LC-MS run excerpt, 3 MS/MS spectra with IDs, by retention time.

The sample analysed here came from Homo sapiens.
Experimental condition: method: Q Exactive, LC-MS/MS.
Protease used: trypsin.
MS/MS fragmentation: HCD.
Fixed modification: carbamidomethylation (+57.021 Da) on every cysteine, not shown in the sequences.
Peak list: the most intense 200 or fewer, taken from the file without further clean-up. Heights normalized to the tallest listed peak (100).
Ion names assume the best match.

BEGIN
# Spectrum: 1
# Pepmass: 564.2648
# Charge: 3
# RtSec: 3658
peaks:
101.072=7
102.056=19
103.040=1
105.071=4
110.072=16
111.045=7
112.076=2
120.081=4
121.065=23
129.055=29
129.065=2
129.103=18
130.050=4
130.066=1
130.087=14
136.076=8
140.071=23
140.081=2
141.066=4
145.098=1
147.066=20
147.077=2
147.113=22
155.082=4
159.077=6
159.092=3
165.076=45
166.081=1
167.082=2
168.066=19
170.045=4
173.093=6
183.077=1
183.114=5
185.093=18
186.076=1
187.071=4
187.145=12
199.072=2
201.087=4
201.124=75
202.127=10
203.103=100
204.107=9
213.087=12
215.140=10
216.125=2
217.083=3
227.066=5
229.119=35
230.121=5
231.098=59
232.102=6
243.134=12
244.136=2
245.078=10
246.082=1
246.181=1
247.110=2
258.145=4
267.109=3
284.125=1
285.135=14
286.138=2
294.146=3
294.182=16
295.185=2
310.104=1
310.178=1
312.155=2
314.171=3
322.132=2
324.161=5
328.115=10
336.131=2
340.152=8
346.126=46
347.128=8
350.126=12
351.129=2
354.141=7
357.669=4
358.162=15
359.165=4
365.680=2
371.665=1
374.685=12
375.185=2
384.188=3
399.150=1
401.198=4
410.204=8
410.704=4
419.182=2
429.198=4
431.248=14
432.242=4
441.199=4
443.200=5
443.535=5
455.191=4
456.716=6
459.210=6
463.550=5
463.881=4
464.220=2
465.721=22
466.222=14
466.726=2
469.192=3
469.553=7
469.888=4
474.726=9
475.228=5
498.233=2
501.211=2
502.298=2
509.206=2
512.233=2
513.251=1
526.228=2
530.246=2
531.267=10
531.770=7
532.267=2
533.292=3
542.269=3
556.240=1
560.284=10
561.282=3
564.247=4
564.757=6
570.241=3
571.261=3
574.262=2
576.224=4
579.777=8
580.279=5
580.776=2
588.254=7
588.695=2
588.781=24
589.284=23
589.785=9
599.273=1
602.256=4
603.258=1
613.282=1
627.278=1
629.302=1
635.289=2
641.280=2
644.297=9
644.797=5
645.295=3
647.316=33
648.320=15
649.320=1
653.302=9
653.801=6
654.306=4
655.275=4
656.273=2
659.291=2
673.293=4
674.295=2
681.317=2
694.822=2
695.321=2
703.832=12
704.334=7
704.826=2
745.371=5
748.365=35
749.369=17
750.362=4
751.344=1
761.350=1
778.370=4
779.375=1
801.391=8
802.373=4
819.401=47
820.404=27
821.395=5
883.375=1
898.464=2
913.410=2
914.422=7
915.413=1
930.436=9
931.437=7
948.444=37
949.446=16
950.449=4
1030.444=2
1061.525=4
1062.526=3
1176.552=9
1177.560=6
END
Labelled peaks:
819.401	y7
346.126	internal TED
948.444	y8
748.365	y6
647.316	y5
820.404	y7+i
588.781	y10^2
589.284	y10^2+i
147.113	y1
465.721	y8-18^2
102.056	Imm-E
129.103	y1-18
185.093	b3-17^2
749.369	y6+i
110.072	Imm-H
294.182	y2
949.446	y8+i
648.320	y5+i
358.162	internal EDL
466.222	y8-18^2+i
130.087	y1-17
374.685	y6^2
703.832	y12^2
531.267	y9^2
560.284	y4
328.115	internal TED-18
589.785	y10^2+2i
653.302	y11^2
1176.552	y10
930.436	y8-18
644.297	y11-18^2
474.726	y8^2
410.204	y7^2
801.391	y7-18
579.777	y10-18^2
340.152	internal EDL-18
347.128	internal TED+i
354.141	internal SEH
469.553	y12^3
531.770	y9^2+i
931.437	y8-18+i
704.334	y12^2+i
653.801	y11^2+i
1177.560	y10+i
459.210	internal TEDL
580.279	y10-18^2+i
644.797	y11-18^2+i
475.228	y8^2+i
324.161	y5^2
950.449	y8+2i
120.081	Imm-F
469.888	y12^3+i
359.165	internal EDL+i
410.704	y7^2+i
654.306	y11^2+2i
802.373	y7-17
401.198	y7-18^2
429.198	internal DLEA
1061.525	y9
455.191	internal TSEH
1062.526	y9+i
645.295	y11-18^2+2i
542.269	y4-18
314.171	internal LEA
295.185	y2+i
501.211	internal SEHF
336.131	internal SEH-18
375.185	y6^2+i
466.726	y8-18^2+2i
216.125	y3^2
365.680	y6-18^2
694.822	y12-18^2
695.321	y12-18^2+i
532.267	y9^2+2i
580.776	y10-18^2+2i
129.065	a1
649.320	y5+2i
629.302	y5-18
Plausible peptides: {"[+42.0106]-NKTEDLEATSEHFK": 0.90}
Mods: acetylation on the N-terminus
Monoisotopic mass: 1689.7846 Da
Share of listed intensity explained: 49%

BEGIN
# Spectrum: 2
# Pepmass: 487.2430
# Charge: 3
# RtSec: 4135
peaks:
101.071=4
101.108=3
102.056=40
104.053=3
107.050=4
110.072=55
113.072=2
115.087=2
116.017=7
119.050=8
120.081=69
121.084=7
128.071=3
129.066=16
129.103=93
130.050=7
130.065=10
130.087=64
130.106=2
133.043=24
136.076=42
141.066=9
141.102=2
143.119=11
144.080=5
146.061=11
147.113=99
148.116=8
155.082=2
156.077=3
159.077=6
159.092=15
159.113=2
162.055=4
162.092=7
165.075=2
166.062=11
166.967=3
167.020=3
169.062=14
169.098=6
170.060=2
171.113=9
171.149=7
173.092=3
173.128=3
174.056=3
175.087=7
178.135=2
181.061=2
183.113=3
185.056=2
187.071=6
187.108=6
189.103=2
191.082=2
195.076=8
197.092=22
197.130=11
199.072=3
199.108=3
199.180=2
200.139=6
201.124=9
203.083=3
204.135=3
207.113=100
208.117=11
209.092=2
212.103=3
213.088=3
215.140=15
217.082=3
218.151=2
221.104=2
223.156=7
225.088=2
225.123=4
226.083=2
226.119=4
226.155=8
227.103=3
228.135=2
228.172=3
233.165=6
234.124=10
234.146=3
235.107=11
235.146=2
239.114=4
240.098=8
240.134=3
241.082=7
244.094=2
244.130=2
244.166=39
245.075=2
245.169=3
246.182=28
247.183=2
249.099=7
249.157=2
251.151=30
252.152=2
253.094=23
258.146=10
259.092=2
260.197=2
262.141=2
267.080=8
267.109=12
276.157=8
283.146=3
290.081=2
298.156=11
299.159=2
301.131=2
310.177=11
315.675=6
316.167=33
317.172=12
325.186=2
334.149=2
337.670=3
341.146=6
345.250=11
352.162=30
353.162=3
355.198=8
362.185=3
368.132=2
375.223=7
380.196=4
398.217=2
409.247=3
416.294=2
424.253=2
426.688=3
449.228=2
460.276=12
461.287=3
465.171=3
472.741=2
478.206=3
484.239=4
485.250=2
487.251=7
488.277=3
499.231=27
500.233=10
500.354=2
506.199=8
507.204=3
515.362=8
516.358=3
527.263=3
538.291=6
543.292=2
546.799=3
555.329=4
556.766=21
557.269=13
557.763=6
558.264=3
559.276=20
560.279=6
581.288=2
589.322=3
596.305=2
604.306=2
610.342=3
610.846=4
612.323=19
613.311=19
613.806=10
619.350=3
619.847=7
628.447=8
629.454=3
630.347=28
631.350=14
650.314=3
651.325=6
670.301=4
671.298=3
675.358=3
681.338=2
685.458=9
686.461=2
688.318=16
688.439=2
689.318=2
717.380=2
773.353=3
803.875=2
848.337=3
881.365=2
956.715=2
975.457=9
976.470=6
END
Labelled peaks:
207.113	a2
147.113	y1
129.103	y1-18
120.081	Imm-F
130.087	y1-17
110.072	Imm-H
102.056	Imm-E
246.182	y2
556.766	y9^2
613.311	y10^2
557.269	y9^2+i
460.276	y4
208.117	a2+i
345.250	y3
235.107	b2
234.124	b4-18^2
975.457	y8
148.116	y1+i
121.084	Imm-F+i
101.071	Imm-Q
380.196	internal LHE
589.322	y5
362.185	internal LHE-18
173.128	y3^2
228.172	y2-18
527.263	internal FLHE
101.108	Imm-K
398.217	internal FLH
247.183	y2+i
485.250	b4
604.306	y10-18^2
Plausible peptides: {"SFLHEQEEN[+0.9840]VVK": 0.99}
Mods: deamidation on N9
Monoisotopic mass: 1458.6991 Da
Share of listed intensity explained: 40%

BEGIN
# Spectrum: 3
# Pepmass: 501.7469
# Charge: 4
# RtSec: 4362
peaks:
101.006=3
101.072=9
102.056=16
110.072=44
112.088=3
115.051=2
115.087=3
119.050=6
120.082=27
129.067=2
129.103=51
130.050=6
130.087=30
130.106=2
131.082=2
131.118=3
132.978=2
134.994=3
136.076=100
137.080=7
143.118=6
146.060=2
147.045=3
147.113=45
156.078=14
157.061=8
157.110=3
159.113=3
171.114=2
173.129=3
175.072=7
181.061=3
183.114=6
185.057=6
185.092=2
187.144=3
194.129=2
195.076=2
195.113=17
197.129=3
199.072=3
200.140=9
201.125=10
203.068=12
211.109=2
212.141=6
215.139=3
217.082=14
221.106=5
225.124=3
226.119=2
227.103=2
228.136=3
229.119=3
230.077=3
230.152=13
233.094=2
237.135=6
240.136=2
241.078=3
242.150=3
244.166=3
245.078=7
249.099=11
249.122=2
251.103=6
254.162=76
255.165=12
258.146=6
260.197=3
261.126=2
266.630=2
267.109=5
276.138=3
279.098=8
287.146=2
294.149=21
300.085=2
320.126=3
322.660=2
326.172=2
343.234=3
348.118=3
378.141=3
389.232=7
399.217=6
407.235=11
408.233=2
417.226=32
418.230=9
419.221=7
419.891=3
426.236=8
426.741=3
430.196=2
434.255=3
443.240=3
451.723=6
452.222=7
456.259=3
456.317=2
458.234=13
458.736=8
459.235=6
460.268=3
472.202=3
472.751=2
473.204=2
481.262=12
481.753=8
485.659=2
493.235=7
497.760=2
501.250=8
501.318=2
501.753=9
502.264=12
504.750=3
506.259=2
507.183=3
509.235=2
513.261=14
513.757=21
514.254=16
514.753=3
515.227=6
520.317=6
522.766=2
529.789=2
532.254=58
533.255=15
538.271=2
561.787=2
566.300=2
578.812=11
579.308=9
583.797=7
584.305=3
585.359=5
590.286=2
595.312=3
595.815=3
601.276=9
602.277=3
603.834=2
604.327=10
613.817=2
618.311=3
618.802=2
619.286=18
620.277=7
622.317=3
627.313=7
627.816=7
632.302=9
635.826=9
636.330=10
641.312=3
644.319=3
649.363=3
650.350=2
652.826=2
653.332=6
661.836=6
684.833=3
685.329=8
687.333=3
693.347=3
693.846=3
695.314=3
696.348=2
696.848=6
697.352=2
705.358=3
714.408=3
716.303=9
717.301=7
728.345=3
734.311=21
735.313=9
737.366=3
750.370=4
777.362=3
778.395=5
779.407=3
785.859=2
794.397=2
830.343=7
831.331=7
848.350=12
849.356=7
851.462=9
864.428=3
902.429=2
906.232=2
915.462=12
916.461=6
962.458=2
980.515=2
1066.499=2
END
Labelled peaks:
136.076	Imm-Y
254.162	b2
532.254	b4
129.103	y1-18
147.113	y1
110.072	Imm-H
417.226	b3
130.087	y1-17
513.757	y8-17^2
294.149	y2
734.311	b6
619.286	b5
102.056	Imm-E
533.255	b4+i
513.261	y8-18^2
230.152	y2-64
458.234	y7^2
848.350	b7
255.165	b2+i
203.068	internal DS
915.462	y7
407.235	y3
578.812	y9^2
249.099	internal HE-18
636.330	y10^2+i
735.313	b6+i
716.303	b6-18
200.140	internal NL-28
851.462	y7-64
635.826	y10^2
101.072	Imm-Q
418.230	b3+i
601.276	b5-18
279.098	internal YD
458.736	y7^2+i
426.236	y7-64^2
389.232	a3
627.313	y10-17^2
849.356	b7+i
831.331	b7-17
830.343	b7-18
137.080	Imm-Y+i
175.072	internal DS-28
717.301	b6-18+i
627.816	y10-17^2+i
237.135	b2-17
399.217	b3-18
459.235	y7^2+2i
520.317	y4
515.227	b4-17
251.103	internal YD-28
185.057	internal DS-18
916.461	y7+i
267.109	internal HE
585.359	y5-64
778.395	y6
714.408	y6-64
343.234	y3-64
228.136	internal NL
693.846	y11^2+i
693.347	y11^2
112.088	Imm-R-17
426.741	y7-64^2+i
242.150	internal LQ
649.363	y5
230.077	internal DN
728.345	y12-17^2
684.833	y11-17^2
276.138	y2-18
602.277	b5-18+i
509.235	internal HEEL
130.106	y1-18+i
603.834	y10-64^2
785.859	y13-17^2
430.196	internal SDNL
266.630	b4^2
456.317	y4-64
261.126	internal PY
Plausible peptides: {"RPYDSDNLQHEELLM[+15.9949]K": 0.99}
Mods: oxidation on M15
Monoisotopic mass: 2002.9418 Da
Share of listed intensity explained: 65%